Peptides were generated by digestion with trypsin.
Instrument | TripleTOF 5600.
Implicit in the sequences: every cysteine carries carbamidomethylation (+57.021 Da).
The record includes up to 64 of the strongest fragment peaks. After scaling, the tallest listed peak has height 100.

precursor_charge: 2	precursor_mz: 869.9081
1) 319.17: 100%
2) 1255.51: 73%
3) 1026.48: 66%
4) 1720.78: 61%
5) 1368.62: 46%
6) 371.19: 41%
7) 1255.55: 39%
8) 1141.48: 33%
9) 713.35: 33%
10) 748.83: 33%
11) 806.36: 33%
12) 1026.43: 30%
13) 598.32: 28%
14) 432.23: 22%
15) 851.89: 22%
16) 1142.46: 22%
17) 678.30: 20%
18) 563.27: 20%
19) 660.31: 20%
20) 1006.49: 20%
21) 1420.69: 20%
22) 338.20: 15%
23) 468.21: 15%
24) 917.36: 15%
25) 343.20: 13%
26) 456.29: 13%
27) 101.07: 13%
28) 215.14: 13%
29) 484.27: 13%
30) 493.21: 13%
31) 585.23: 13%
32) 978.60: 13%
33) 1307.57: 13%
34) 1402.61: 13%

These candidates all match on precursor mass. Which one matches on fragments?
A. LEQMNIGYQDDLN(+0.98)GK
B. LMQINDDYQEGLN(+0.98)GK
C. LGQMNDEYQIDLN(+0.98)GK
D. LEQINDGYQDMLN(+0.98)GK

Best fit: D
Matched b and y ions per candidate: 5 for A, 2 for B, 2 for C and 12 for D.

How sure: highly likely
Assignments:
101.07: Q immonium
215.14: a2
319.17: y3
343.20: a3
371.19: b3
484.27: b4
598.32: b5
660.31: y6-H2O
678.30: y6
713.35: b6
748.83: y13++
806.36: y7
1141.48: y10
1255.51: y11
1307.57: b11
1368.62: y12
1402.61: b12-H2O